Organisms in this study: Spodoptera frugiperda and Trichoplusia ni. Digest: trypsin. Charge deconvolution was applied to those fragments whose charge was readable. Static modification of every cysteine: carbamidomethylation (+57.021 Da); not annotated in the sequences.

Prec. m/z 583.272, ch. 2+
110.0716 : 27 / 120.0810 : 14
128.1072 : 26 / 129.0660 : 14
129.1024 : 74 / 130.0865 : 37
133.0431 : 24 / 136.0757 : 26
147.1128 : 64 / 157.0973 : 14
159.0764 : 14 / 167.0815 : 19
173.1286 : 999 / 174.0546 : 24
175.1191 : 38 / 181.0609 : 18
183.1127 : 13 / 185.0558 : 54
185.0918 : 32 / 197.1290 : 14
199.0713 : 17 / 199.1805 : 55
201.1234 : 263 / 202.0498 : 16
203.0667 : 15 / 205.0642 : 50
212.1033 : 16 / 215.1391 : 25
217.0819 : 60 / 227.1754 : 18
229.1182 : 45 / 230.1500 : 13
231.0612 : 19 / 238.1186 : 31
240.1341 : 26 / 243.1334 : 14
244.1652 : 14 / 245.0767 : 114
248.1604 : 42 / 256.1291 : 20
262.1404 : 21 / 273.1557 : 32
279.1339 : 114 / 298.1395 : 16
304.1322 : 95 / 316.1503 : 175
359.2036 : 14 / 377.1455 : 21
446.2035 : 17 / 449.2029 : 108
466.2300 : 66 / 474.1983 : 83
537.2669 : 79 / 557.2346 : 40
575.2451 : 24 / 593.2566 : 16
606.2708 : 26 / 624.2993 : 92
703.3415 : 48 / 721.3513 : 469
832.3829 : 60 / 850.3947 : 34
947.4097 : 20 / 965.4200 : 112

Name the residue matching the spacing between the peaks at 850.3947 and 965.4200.
Peak-to-peak difference 115.0253; matches aspartate (D), residue mass 115.0269.

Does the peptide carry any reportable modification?
Reportable modification: yes; dioxidation on W8.

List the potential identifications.
SLDEPSAW(+31.99)TK, fairly high

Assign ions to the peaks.
173.1286 -> a2, 721.3513 -> y6, 201.1234 -> b2, 316.1503 -> b3, 245.0767 -> DE internal, 965.4200 -> y8, 449.2029 -> y3-NH3, 624.2993 -> y5, 474.1983 -> PSAW(+31.99) internal, 537.2669 -> y4, 129.1024 -> y1-H2O, 466.2300 -> y3, 147.1128 -> y1, 217.0819 -> DE-CO internal, 832.3829 -> y7-H2O, 703.3415 -> y6-H2O, 229.1182 -> LD internal, 248.1604 -> y2, 130.0865 -> y1-NH3, 850.3947 -> y7, 185.0918 -> PS internal, 238.1186 -> PSA-H2O internal, 575.2451 -> PSAW(+31.99)T internal, 377.1455 -> SAW(+31.99) internal, 947.4097 -> y8-H2O, 256.1291 -> PSA internal, 167.0815 -> PS-H2O internal, 298.1395 -> b3-H2O, 157.0973 -> PS-CO internal, 159.0764 -> SA internal, 183.1127 -> b2-H2O, 230.1500 -> y2-H2O

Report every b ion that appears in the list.
b2 and b3.